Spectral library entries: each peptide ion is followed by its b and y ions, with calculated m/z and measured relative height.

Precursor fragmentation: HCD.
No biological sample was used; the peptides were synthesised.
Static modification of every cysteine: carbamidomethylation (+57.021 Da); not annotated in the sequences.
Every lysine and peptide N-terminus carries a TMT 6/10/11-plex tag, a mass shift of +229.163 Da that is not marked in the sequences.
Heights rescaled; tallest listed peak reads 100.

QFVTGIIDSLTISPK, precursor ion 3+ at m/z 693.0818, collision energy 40
  Peak: 120.081, Intensity: 6 <imm(F)>
  Peak: 358.229, Intensity: 16 <b1>
  Peak: 376.276, Intensity: 58 <y1>
  Peak: 473.328, Intensity: 100 <y2>
  Peak: 505.297, Intensity: 28 <b2>
  Peak: 560.361, Intensity: 55 <y3>
  Peak: 604.366, Intensity: 26 <b3>
  Peak: 673.445, Intensity: 13 <y4>
  Peak: 705.413, Intensity: 16 <b4>
  Peak: 762.435, Intensity: 88 <b5>
  Peak: 774.492, Intensity: 14 <y5>
  Peak: 875.519, Intensity: 52 <b6>
  Peak: 988.603, Intensity: 8 <b7>
  Peak: 1103.630, Intensity: 11 <b8>
  Peak: 1190.662, Intensity: 6 <b9>

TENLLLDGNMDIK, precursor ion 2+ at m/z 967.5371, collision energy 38
  Peak: 331.218, Intensity: 23 <b1>
  Peak: 376.276, Intensity: 68 <y1>
  Peak: 460.260, Intensity: 34 <b2>
  Peak: 489.360, Intensity: 100 <y2>
  Peak: 574.303, Intensity: 63 <b3>
  Peak: 604.387, Intensity: 15 <y3>
  Peak: 687.387, Intensity: 57 <b4>
  Peak: 735.427, Intensity: 10 <y4>
  Peak: 800.472, Intensity: 44 <b5>
  Peak: 849.470, Intensity: 4 <y5>
  Peak: 906.492, Intensity: 37 <y6>
  Peak: 913.556, Intensity: 16 <b6>
  Peak: 1021.519, Intensity: 14 <y7>
  Peak: 1028.583, Intensity: 32 <b7>
  Peak: 1085.604, Intensity: 4 <b8>
  Peak: 1134.603, Intensity: 12 <y8>
  Peak: 1199.647, Intensity: 6 <b9>
  Peak: 1247.687, Intensity: 7 <y9>
  Peak: 1330.687, Intensity: 2 <b10>
  Peak: 1360.771, Intensity: 2 <y10>
  Peak: 1445.714, Intensity: 11 <b11>
  Peak: 1474.814, Intensity: 2 <y11>
  Peak: 1558.798, Intensity: 1 <b12>

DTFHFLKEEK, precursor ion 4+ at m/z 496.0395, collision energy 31
  Peak: 345.197, Intensity: 6 <b1>
  Peak: 365.690, Intensity: 54 <b4²⁺>
  Peak: 376.276, Intensity: 6 <y1>
  Peak: 417.929, Intensity: 2 <y6³⁺>
  Peak: 439.224, Intensity: 18 <b5²⁺>
  Peak: 446.245, Intensity: 12 <b2>
  Peak: 449.932, Intensity: 12 <b7³⁺>
  Peak: 463.615, Intensity: 16 <y7³⁺>
  Peak: 492.947, Intensity: 5 <b8³⁺>
  Peak: 505.318, Intensity: 7 <y2>
  Peak: 535.961, Intensity: 4 <b9³⁺>
  Peak: 546.320, Intensity: 4 <y9³⁺>
  Peak: 552.855, Intensity: 81 <y5²⁺>
  Peak: 593.313, Intensity: 62 <b3>
  Peak: 626.389, Intensity: 100 <y6²⁺>
  Peak: 634.361, Intensity: 11 <y3>
  Peak: 694.919, Intensity: 7 <y7²⁺>
  Peak: 730.372, Intensity: 14 <b4>

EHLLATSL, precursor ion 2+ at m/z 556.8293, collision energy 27
  Peak: 132.102, Intensity: 3 <y1>
  Peak: 219.134, Intensity: 30 <y2>
  Peak: 320.182, Intensity: 17 <y3>
  Peak: 359.213, Intensity: 2 <b1>
  Peak: 361.724, Intensity: 52 <b4²⁺>
  Peak: 391.219, Intensity: 7 <y4>
  Peak: 397.242, Intensity: 100 <b5²⁺>
  Peak: 447.766, Intensity: 59 <b6²⁺>
  Peak: 491.282, Intensity: 22 <b7²⁺>
  Peak: 496.272, Intensity: 17 <b2>
  Peak: 504.303, Intensity: 3 <y5>
  Peak: 609.356, Intensity: 20 <b3>
  Peak: 722.440, Intensity: 22 <b4>
  Peak: 793.477, Intensity: 22 <b5>
  Peak: 894.525, Intensity: 6 <b6>

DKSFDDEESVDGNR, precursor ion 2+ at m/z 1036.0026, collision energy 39
  Peak: 175.119, Intensity: 20 <y1>
  Peak: 289.162, Intensity: 2 <y2>
  Peak: 345.197, Intensity: 11 <b1>
  Peak: 346.183, Intensity: 100 <y3>
  Peak: 461.210, Intensity: 4 <y4>
  Peak: 560.279, Intensity: 2 <y5>
  Peak: 647.311, Intensity: 13 <y6>
  Peak: 648.330, Intensity: 7 <b7²⁺>
  Peak: 702.455, Intensity: 5 <b2>
  Peak: 712.851, Intensity: 8 <b8²⁺>
  Peak: 756.367, Intensity: 8 <b9²⁺>
  Peak: 776.353, Intensity: 7 <y7>
  Peak: 789.487, Intensity: 3 <b3>
  Peak: 805.901, Intensity: 1 <b10²⁺>
  Peak: 863.415, Intensity: 7 <b11²⁺>
  Peak: 863.908, Intensity: 25 <y13²⁺>
  Peak: 891.925, Intensity: 2 <b12²⁺>
  Peak: 905.396, Intensity: 24 <y8>
  Peak: 936.555, Intensity: 2 <b4>
  Peak: 948.947, Intensity: 2 <b13²⁺>
  Peak: 1020.423, Intensity: 16 <y9>
  Peak: 1051.582, Intensity: 13 <b5>
  Peak: 1135.450, Intensity: 2 <y10>
  Peak: 1166.609, Intensity: 12 <b6>
  Peak: 1282.518, Intensity: 1 <y11>
  Peak: 1295.652, Intensity: 2 <b7>
  Peak: 1369.550, Intensity: 2 <y12>
  Peak: 1424.695, Intensity: 2 <b8>
  Peak: 1725.822, Intensity: 3 <b11>
  Peak: 1726.808, Intensity: 2 <y13>

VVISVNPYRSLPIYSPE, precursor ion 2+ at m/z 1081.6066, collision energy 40
  Peak: 148.060, Intensity: 2 <y1>
  Peak: 245.113, Intensity: 65 <y2>
  Peak: 329.239, Intensity: 100 <b1>
  Peak: 332.145, Intensity: 10 <y3>
  Peak: 428.307, Intensity: 75 <b2>
  Peak: 541.391, Intensity: 30 <b3>
  Peak: 628.423, Intensity: 29 <b4>
  Peak: 629.379, Intensity: 8 <b9²⁺>
  Peak: 672.896, Intensity: 8 <b10²⁺>
  Peak: 705.345, Intensity: 5 <y6>
  Peak: 727.492, Intensity: 13 <b5>
  Peak: 729.438, Intensity: 11 <b11²⁺>
  Peak: 777.964, Intensity: 6 <b12²⁺>
  Peak: 834.506, Intensity: 6 <b13²⁺>
  Peak: 841.534, Intensity: 29 <b6>
  Peak: 916.038, Intensity: 2 <b14²⁺>
  Peak: 959.554, Intensity: 1 <b15²⁺>
  Peak: 1061.563, Intensity: 2 <y9>
  Peak: 1101.651, Intensity: 5 <b8>
  Peak: 1257.752, Intensity: 1 <b9>
  Peak: 1321.679, Intensity: 6 <y11>
  Peak: 1435.722, Intensity: 4 <y12>
  Peak: 1457.868, Intensity: 1 <b11>
  Peak: 1534.790, Intensity: 1 <y13>
  Peak: 1621.822, Intensity: 3 <y14>
  Peak: 1734.906, Intensity: 2 <y15>

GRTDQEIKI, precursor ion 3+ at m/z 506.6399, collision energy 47
  Peak: 132.102, Intensity: 7 <y1>
  Peak: 222.150, Intensity: 13 <b2²⁺>
  Peak: 272.674, Intensity: 3 <b3²⁺>
  Peak: 287.192, Intensity: 9 <b1>
  Peak: 330.187, Intensity: 100 <b4²⁺>
  Peak: 394.217, Intensity: 10 <b5²⁺>
  Peak: 458.738, Intensity: 29 <b6²⁺>
  Peak: 489.360, Intensity: 57 <y2>
  Peak: 515.280, Intensity: 5 <b7²⁺>
  Peak: 544.340, Intensity: 4 <b3>
  Peak: 602.444, Intensity: 17 <y3>
  Peak: 616.364, Intensity: 4 <y8²⁺>
  Peak: 659.367, Intensity: 27 <b4>
  Peak: 731.486, Intensity: 7 <y4>
  Peak: 859.545, Intensity: 5 <y5>
  Peak: 916.469, Intensity: 14 <b6>
  Peak: 1029.553, Intensity: 4 <b7>

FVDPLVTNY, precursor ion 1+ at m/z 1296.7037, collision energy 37
  Peak: 296.124, Intensity: 1 <y2>
  Peak: 377.239, Intensity: 53 <b1>
  Peak: 476.307, Intensity: 24 <b2>
  Peak: 591.334, Intensity: 100 <b3>
  Peak: 688.387, Intensity: 11 <b4>
  Peak: 801.471, Intensity: 13 <b5>
  Peak: 900.539, Intensity: 3 <b6>

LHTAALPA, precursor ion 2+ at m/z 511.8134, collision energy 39
  Peak: 187.108, Intensity: 100 <y2>
  Peak: 300.192, Intensity: 2 <y3>
  Peak: 326.703, Intensity: 40 <b4²⁺>
  Peak: 343.254, Intensity: 10 <b1>
  Peak: 362.221, Intensity: 31 <b5²⁺>
  Peak: 480.313, Intensity: 14 <b2>
  Peak: 581.361, Intensity: 9 <b3>
  Peak: 652.398, Intensity: 25 <b4>
  Peak: 723.435, Intensity: 44 <b5>
  Peak: 836.519, Intensity: 8 <b6>